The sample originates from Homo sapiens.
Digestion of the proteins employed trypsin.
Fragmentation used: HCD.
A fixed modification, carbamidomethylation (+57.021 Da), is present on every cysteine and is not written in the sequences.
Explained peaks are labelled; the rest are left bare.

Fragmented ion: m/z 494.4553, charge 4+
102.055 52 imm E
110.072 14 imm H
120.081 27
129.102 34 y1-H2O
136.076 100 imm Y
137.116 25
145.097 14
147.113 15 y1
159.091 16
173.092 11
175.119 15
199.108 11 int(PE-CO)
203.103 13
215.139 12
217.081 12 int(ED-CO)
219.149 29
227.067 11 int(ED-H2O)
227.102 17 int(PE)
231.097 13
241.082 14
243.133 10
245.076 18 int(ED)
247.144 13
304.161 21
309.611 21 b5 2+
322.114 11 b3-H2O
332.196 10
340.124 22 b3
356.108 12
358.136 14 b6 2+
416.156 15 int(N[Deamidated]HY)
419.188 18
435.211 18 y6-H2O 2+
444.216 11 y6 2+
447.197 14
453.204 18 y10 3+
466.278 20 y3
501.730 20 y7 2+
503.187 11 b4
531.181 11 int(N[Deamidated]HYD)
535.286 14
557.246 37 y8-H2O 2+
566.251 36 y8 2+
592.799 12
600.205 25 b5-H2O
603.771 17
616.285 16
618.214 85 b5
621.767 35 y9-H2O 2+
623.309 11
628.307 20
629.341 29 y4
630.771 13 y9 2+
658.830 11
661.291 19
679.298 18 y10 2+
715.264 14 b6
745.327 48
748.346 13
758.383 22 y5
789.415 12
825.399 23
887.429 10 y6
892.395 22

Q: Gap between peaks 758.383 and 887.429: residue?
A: Subtraction gives 129.046, which matches the residue mass of glutamate (E) (129.043).

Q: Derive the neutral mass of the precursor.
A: The calculation (m/z − 1.00728) × 4 returns 1973.792 Da.

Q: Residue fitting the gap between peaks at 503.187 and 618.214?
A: They sit 115.027 apart, and that matches aspartate (D) (residue mass 115.027).

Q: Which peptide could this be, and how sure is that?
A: SN[Deamidated]HYDPEEDEEYYRK - confident

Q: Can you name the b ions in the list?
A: b3, b4, b5 and b6.

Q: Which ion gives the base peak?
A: The identity of the m/z 136.076 peak is imm Y: the immonium ion of tyrosine.